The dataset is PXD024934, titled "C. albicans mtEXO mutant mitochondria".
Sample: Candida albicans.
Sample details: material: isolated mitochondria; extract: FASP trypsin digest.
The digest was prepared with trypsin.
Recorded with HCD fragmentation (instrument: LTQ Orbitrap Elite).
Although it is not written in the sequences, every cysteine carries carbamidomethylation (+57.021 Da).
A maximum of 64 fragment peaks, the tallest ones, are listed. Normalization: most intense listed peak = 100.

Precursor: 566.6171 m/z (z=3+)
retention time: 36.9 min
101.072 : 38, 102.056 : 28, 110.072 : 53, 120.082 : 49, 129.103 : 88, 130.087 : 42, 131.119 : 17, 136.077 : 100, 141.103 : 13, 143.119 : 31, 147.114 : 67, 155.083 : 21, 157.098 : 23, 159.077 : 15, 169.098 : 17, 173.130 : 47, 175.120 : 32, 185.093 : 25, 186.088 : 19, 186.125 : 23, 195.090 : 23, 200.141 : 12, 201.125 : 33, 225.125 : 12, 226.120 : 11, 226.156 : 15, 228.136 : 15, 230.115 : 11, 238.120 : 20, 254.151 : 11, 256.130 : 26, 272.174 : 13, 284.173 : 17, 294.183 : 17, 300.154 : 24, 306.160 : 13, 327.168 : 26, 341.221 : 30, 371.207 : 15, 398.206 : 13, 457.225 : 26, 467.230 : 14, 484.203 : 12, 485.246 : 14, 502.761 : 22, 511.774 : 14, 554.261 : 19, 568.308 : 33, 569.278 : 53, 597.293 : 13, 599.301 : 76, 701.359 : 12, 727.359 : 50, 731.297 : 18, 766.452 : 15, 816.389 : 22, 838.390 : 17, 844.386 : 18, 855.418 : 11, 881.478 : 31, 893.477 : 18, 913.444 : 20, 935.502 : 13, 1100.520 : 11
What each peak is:
mz,ion
147.114,y1 +K
284.173,y2 +H
371.207,y3 +S
599.301,y5 +PM
300.154,y5 2+
727.359,y7 +GA
855.418,y8 +Q
1100.520,y11 +SSA
201.125,b2 +LS
129.103,y1-H2O
130.087,y1-NH3
838.390,y8-NH3
173.130,a2
226.120,internal GAP
230.115,internal SAA
238.120,internal PSA-H2O
256.130,internal PSA
327.168,internal PSAA
398.206,internal PSAAA
101.072,immonium Q
110.072,immonium H
Candidate sequences:
- LSPSAAASSAQGAPMSHK | 90%
Calculated monoisotopic mass: 1696.8203 Da; Explained intensity: 42%; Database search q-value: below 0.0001; Neutral mass: 1696.829 Da